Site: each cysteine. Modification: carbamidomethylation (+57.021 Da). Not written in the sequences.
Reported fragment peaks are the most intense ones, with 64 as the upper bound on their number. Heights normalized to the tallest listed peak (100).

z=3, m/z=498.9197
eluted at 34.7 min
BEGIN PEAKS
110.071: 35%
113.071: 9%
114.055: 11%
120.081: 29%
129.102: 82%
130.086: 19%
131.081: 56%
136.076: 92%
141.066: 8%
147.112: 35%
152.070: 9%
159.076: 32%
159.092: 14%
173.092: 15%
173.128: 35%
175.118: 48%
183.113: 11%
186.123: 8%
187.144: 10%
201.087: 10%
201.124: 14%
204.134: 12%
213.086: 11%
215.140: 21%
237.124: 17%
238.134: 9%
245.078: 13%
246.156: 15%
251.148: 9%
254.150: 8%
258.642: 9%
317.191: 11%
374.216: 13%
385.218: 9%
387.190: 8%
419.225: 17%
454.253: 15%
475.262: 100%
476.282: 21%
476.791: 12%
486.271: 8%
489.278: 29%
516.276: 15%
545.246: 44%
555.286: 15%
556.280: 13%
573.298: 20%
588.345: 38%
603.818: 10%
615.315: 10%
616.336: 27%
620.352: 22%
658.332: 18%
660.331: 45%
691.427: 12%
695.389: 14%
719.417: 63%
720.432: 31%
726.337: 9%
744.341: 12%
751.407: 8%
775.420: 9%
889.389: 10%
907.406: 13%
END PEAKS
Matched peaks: y4 at 475.262, immonium Y at 136.076, y1 at 175.118, y5 at 588.345, y2 at 246.156, y3 at 374.216, b7 at 907.406, b6 at 744.341, b7-H2O at 889.389, b6-H2O at 726.337, y4 2+ at 238.134, y6 at 751.407, b3 at 387.190
Candidate: EKEIDEYITQAR, probability 99%
Modified residues: none
Elemental formula: C64H103N17O24
Calculated mass: 1493.7362 Da
Error: +0.7 ppm
Precursor neutral mass: 1493.737 Da
Order not shown by the fragments: E1-E3, I4-E6

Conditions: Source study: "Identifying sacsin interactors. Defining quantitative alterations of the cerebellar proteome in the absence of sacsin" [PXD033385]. Species in the dataset: Homo sapiens and Mus musculus. Sample conditions: strain: C57BL/6; material: cerebellum; genotype: Sacs knockout; extract: whole tissue lysate (8 M urea); method: Orbitrap Exploris 480. Proteins were proteolysed with trypsin. Fragmentation was carried out by HCD.